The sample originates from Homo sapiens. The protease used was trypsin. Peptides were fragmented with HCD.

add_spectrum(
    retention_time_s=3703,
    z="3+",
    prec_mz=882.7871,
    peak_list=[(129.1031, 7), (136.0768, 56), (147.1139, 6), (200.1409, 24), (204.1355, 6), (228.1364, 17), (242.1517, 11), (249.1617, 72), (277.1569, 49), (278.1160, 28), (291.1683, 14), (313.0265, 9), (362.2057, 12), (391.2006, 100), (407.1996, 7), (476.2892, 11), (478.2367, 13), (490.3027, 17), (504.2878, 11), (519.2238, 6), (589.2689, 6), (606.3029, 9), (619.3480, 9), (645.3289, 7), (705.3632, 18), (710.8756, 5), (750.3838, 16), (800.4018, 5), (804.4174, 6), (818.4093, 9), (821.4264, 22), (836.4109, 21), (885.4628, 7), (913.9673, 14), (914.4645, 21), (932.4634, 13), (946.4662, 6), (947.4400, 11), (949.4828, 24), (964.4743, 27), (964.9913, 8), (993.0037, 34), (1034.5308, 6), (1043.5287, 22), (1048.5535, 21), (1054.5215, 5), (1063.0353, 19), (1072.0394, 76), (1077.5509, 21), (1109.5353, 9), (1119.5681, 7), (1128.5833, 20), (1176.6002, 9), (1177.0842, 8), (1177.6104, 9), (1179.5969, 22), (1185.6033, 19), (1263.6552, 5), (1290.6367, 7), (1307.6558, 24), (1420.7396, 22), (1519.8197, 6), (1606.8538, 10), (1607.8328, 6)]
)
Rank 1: IYNLGTGTGYSVLQMVQAMEKASGK, 0.99
Mods: none; Molecular formula: C115H188N30O37S2; Share of listed intensity explained: 81%; Backbone bonds with an ion: 22 of 24; Source protein: UDP-glucose 4-epimerase (GALE, Q14376); Location: 266-290; Stretches of unproven order: I1-Y2, G7-T8
Marked peaks:
y1: 147.1139
y2: 204.1355
y3: 291.1683
y4: 362.2057
y5: 490.3027
y6: 619.3480
y7: 750.3838
y8: 821.4264
y9: 949.4828
y10: 1048.5535
y11: 1179.5969
y12: 1307.6558
y13: 1420.7396
y13²⁺: 710.8756
y14: 1519.8197
y15: 1606.8538
y16²⁺: 885.4628
y17²⁺: 913.9673
y19²⁺: 993.0037
y20²⁺: 1043.5287
y21²⁺: 1072.0394
y22²⁺: 1128.5833
y23²⁺: 1185.6033
b2: 277.1569
b3: 391.2006
b4: 504.2878
y1-H2O: 129.1031
y9-NH3: 932.4634
y12-NH3: 1290.6367
y20-H2O²⁺: 1034.5308
y21-H2O²⁺: 1063.0353
y22-H2O²⁺: 1119.5681
y23-H2O²⁺: 1176.6002
y23-NH3²⁺: 1177.0842
b6-NH3: 645.3289
b11-H2O: 1109.5353
a2: 249.1617
a4: 476.2892
internal-KA: 200.1409
internal-NL: 228.1364
internal-LQ: 242.1517
internal-YN: 278.1160
Imm-Y: 136.0768
y17²⁺ M+1: 914.4645